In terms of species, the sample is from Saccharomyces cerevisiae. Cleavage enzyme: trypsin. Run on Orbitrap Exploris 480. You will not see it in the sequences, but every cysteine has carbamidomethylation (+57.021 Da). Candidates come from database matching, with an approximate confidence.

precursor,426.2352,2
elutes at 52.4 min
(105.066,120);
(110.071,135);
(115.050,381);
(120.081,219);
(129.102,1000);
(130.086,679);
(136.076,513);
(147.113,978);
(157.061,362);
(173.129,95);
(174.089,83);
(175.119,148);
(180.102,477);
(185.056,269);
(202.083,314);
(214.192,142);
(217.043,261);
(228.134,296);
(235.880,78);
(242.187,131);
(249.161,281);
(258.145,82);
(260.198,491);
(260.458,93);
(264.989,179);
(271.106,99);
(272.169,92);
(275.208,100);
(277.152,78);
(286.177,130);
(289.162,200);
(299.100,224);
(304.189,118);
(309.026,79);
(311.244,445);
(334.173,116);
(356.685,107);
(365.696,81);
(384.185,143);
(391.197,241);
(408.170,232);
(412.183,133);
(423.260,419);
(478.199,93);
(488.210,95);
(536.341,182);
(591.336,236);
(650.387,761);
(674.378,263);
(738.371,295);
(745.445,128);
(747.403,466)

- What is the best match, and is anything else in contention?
  SNGGIYIK
How sure: 0.98

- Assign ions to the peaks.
  115.05: GG internal | 129.10: y1-H2O | 130.09: y1-NH3 | 136.08: Y immonium | 147.11: y1 | 174.09: a2 | 185.06: b2-NH3 | 202.08: b2 | 228.13: GGI internal | 242.19: y2-H2O | 260.20: y2 | 299.10: b4-NH3 | 391.20: GGIY internal | 412.18: b5-NH3 | 423.26: y3 | 536.34: y4 | 650.39: y6 | 747.40: y7-NH3

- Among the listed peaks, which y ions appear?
  y1, y2, y3, y4 and y6.

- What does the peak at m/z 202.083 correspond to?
  It is b2 at m/z 202.083: the first 2 residues (SN), charge 1+.

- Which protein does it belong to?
  ABC1 family protein MCP2 (MCP2, Q06567), residues 118 to 125.